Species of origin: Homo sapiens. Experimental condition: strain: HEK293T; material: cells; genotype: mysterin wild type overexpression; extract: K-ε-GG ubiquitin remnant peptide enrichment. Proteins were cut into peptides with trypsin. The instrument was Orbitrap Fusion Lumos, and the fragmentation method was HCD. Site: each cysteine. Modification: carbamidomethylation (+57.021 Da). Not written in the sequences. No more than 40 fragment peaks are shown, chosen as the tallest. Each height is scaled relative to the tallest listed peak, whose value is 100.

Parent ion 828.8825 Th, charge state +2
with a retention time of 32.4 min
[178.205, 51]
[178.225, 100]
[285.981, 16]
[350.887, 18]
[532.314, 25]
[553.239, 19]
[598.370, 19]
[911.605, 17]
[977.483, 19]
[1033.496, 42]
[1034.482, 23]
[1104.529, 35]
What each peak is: y(9) 1033.496, y(10) 1104.529, b(5) 553.239
Peptide call: (-17.03)-QGQQQAGGDGK(+114.04)TEQK, weak, 55%; else (-17.03)-QGQQQAGGDGKTEQK(+114.04), very weak, 5%; else another sequence or form, weak, 40%
These differ only in where the modification sits.
Observed mass: 1655.750 Da